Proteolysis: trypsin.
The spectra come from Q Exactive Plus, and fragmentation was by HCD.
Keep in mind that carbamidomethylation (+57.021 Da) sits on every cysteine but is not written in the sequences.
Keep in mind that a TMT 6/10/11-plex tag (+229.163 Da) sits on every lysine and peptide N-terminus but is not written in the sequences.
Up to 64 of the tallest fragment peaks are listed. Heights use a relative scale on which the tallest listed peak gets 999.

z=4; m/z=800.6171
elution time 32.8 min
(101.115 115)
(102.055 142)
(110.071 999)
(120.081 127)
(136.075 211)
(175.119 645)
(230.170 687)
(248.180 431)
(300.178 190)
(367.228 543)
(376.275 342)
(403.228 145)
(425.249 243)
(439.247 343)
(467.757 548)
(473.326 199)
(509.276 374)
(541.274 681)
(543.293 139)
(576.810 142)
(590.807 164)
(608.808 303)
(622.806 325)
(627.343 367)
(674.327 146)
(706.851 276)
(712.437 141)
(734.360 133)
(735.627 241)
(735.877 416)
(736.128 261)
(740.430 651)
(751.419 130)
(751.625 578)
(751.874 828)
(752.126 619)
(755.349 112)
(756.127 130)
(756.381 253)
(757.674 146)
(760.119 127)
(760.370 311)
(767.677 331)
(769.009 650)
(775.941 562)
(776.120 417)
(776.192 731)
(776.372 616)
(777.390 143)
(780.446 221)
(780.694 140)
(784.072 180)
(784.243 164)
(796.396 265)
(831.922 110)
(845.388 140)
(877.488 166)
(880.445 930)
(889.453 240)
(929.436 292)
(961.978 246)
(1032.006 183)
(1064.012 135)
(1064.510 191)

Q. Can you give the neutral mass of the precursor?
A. Taking the proton mass 1.00728 off the m/z and then multiplying by 4 gives 3198.439 Da.

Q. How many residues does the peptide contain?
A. The peptide has 25 residues.

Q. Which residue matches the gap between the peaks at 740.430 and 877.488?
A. The two peaks differ by 137.058; this matches histidine (H), residue mass 137.059.

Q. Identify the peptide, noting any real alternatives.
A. HPYIHGM[Oxidation]YPAPLAQPERGS[Phospho]MAS[Phospho]LDR
Estimated probability: 99%
Runners-up: nothing close

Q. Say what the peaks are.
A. y1 175.119 | y3 403.228 | b1 367.228 | b3 627.343 | b4 740.430 | b5 877.488 | b5 2+ 439.247 | b6 2+ 467.757 | b7 2+ 541.274 | b8 2+ 622.806 | b10 2+ 706.851 | y6-H3PO4 674.327 | y15-H3PO4 2+ 845.388 | y17-H3PO4 2+ 929.436 | a4 712.437 | parent-H3PO4 4+ 776.120 | imm(E) 102.055 | imm(H) 110.071 | imm(Y) 136.075 | cleaved tag 230.170 | parent-H3PO4 4+ isotope 776.372

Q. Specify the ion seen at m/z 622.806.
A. Peak at m/z 622.806, assigned b8 2+: the first 8 residues (HPYIHGMY), charge 2+.

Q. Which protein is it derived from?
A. ARVCF delta catenin family member b isoform X1 (arvcfb, A0A8M3B2J5), residues 392 to 416.